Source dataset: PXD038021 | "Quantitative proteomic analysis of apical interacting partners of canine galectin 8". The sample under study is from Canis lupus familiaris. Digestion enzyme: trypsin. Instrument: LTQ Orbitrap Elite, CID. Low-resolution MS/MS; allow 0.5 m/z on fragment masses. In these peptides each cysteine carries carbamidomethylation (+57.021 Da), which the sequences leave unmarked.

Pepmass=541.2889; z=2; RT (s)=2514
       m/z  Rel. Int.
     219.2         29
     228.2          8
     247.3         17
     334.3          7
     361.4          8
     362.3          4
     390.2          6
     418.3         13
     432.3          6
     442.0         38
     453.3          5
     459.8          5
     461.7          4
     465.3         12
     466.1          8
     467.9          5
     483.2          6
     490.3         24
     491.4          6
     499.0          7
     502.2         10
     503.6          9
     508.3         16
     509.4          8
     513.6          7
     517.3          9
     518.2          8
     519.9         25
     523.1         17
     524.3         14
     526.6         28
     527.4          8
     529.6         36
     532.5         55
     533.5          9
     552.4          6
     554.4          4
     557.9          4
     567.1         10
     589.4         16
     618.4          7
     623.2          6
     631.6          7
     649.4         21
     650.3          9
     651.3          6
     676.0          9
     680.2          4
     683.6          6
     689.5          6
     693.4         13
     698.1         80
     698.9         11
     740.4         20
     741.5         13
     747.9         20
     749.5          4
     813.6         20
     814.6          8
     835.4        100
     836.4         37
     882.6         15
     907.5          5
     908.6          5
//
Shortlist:
- FVSVM(ox)EVVR, 0.99
Explained intensity: 32% | Organism: Canis lupus
Peaks accounted for:
835.4 → y7
532.5 → parent-H2O²⁺
836.4 → y7 iso1
219.2 → a2
649.4 → y5
247.3 → b2
418.3 → y7²⁺
502.2 → y4
650.3 → y5 iso1
334.3 → b3
907.5 → b8
467.9 → y8²⁺